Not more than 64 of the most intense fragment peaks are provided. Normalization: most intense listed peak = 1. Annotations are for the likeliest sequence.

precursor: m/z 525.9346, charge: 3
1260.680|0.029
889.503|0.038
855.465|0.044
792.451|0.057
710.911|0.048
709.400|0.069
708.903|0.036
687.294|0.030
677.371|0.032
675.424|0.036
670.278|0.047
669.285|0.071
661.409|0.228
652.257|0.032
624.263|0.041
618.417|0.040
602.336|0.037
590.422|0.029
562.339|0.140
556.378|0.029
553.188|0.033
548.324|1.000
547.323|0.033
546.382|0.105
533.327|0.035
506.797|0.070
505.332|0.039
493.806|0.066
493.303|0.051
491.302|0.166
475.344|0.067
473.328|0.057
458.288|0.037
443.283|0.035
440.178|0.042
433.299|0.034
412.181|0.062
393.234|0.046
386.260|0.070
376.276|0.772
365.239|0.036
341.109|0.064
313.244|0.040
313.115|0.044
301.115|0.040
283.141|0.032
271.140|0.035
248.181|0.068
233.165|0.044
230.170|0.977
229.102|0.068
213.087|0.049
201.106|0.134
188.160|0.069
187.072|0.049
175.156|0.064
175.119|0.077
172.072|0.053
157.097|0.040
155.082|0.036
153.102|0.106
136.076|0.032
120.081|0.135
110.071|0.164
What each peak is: 376.276 = y(1); 491.302 = y(2); 548.324 = y(3); 661.409 = y(4); 792.451 = y(5); 889.503 = y(6); 157.097 = b(2); 271.140 = b(3); 687.294 = b(7); 440.178 = b(5)-NH3; 669.285 = b(7)-H2O; 301.115 = int NGE; 230.170 = whole tag
Interpretation: VGNGEETPMIGDK[TMT6plex]
Conf.: almost certain
Theoretical neutral mass: 1574.7813 Da
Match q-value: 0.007
Source protein: Peptidyl-prolyl cis-trans isomerase FKBP5 (FKBP5, Q13451)
Location: 40-52
Protein's organism: Homo sapiens
Observed mass: 1574.782 Da
Stretches of unproven order: V1-G2, G4-T7

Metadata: Species sampled: Homo sapiens. Sample details: strain: HUDEP2; material: cells; mixed conditions: wild type and HBB knockout. Cleavage enzyme: trypsin. Spectra were recorded on LTQ Orbitrap using HCD fragmentation.